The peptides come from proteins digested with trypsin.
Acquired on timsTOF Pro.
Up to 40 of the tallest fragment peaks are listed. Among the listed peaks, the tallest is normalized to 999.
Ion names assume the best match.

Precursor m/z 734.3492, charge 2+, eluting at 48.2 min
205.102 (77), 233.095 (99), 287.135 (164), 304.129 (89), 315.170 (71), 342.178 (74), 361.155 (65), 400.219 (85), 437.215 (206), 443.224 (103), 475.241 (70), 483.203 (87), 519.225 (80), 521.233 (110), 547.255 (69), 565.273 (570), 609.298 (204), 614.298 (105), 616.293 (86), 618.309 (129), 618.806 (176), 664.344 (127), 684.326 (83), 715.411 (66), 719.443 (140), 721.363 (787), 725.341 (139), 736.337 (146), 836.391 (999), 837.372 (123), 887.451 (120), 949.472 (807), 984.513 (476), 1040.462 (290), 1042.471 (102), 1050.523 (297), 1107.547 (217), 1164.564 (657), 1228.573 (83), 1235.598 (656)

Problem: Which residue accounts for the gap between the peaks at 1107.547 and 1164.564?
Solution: The observed gap, 57.017, agrees with the residue mass of glycine (G), 57.021.

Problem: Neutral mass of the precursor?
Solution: The expression (m/z − 1.00728) × 2 evaluates to 1466.684 Da.

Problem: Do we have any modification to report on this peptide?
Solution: Yes, this peptide has deamidation on N8.

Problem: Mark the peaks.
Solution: [(437.22, "y3+ +FDR"), (565.27, "y4+ +Q"), (664.34, "y5+ +V"), (721.36, "y6+ +G"), (836.39, "y7+ +N(deam)"), (949.47, "y8+ +L"), (475.24, "y8++"), (1050.52, "y9+ +T"), (1107.55, "y10+ +G"), (1164.56, "y11+ +G"), (1235.60, "y12+ +A"), (618.31, "y12++"), (233.10, "b2+ +TM"), (304.13, "b3+ +A"), (361.16, "b4+ +G"), (519.23, "b6+ +GT"), (609.30, "y12-H2O++"), (614.30, "b7-H2O+"), (205.10, "a2+"), (725.34, "prec-H2O++"), (287.14, "internal AGGT"), (618.81, "y12++ 13C")]

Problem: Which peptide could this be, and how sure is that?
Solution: TMAGGTLN(deam)GVQFDR
ID confidence: 99%

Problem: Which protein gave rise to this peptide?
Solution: UBC core domain-containing protein (OKA104_LOCUS1430, A0A813W5M8, Adineta steineri), residues 165 to 178; number of other genes with the same peptide: 6.

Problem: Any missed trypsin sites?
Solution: It has none.